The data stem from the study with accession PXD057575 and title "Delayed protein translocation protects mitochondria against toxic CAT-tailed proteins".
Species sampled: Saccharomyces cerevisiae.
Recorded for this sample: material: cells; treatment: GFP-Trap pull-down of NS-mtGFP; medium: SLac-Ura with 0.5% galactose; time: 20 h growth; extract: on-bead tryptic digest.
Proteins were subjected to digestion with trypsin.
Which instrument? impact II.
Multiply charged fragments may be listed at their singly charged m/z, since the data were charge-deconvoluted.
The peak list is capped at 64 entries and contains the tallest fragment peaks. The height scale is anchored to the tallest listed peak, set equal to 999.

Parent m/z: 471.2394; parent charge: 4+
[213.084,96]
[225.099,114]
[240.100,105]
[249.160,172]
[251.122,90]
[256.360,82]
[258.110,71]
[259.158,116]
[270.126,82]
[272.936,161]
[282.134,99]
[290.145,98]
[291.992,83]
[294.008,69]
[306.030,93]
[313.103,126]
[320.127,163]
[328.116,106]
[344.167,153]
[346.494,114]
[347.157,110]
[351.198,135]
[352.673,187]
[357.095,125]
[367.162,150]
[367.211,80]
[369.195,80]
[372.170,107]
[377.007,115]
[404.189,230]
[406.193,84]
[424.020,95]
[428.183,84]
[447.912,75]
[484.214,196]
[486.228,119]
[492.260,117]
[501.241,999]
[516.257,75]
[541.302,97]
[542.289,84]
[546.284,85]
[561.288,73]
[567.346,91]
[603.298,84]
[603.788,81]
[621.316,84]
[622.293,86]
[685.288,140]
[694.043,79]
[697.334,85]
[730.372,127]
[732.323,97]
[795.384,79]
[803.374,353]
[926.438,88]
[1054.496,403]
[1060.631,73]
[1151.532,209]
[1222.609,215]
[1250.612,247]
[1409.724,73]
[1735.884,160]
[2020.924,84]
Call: EQSKDDVNRPVIPNDR
Assignment confidence: 0.90
Monoisotopic mass: 1880.9341 Da
Intensity explained: 37%
Bond coverage: 5 of 15
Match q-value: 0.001
Peak labels: 501.241: y4 | 1054.496: b9-H2O | 1250.612: b11-H2O | 404.189: y3 | 1151.532: b10-H2O | 484.214: y4-NH3 | 1735.884: y15-NH3 | 685.288: b6-H2O | 328.116: b3-NH3 | 240.100: b2-H2O | 290.145: y2 | 251.122: y4(2+) | 542.289: y14(3+) | 1409.724: y12 | 258.110: b2